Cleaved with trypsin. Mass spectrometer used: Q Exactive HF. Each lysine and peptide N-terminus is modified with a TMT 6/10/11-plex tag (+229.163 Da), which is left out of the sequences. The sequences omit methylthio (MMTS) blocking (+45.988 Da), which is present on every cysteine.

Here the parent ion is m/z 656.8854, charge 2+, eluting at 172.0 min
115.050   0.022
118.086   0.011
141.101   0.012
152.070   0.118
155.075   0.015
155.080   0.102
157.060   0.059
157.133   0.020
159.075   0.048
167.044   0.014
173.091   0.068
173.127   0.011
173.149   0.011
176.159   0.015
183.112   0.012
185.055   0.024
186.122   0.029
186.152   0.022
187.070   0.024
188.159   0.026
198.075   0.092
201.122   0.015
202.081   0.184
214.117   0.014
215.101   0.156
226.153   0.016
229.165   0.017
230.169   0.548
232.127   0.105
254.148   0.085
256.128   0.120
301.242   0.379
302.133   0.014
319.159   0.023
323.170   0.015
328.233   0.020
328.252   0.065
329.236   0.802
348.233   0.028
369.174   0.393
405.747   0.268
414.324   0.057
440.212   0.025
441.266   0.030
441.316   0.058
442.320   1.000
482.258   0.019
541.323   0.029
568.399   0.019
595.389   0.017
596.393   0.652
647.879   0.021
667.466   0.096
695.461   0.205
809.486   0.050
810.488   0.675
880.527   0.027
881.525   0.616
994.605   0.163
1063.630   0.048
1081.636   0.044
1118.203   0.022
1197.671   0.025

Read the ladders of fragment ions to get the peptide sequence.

Neutral precursor mass: 1311.756 Da, from m/z 656.8854 at charge 2+.

y-ion series, C-terminus onward, starting at 19.018 (water plus a proton):
y1 118.086: +99.068 = V
y2 232.127: +114.041 = N
y3 319.159: +87.032 = S
Whole peptide (MH+) minus the last y ion: 993.60 = a stretch of undetermined residues

b series from the N-terminal end, starting value H+ (1.007):
b1 329.236: +328.229 = V with the terminal +229.16
b2 442.320: +113.084 = L/I
b4 596.393: +154.073 = a gap, perhaps G + P
b5 695.461: +99.068 = V
b6 810.488: +115.027 = D
b7 881.525: +71.037 = A
b8 994.605: +113.080 = L/I
b9 1081.636: +87.031 = S
Interval from the last b ion to the full peptide (MH+ less H2O): 213.12 = a gap, perhaps G + R, or N + V

Sequence with mass gaps: VL[154.073]VDALSNV. L = Leu or Ile.

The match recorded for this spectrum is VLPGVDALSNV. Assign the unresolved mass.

154.073 Da is PG, whose residues add up to 154.074.
The peptide's calculated mass is 1311.760 Da.

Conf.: 0.99
Peak labels: {"118.086": "y1+", "232.127": "y2+", "319.159": "y3+", "329.236": "b1+", "442.320": "b2+", "596.393": "b4+", "695.461": "b5+", "810.488": "b6+", "881.525": "b7+", "994.605": "b8+", "1081.636": "b9+", "214.117": "y2-H2O+", "215.101": "y2-NH3+", "302.133": "y3-NH3+", "1063.630": "b9-H2O+", "301.242": "a1+", "414.324": "a2+", "568.399": "a4+", "667.466": "a5+", "647.879": "p-H2O++", "155.080": "int(PG)", "159.075": "int(DA-CO)", "173.127": "int(LS-CO)", "183.112": "int(LS-H2O)", "187.070": "int(DA)", "201.122": "int(LS)", "202.081": "int(SN)", "254.148": "int(PGV)", "369.174": "int(PGVD)", "440.212": "int(PGVDA)", "230.169": "intact tag"}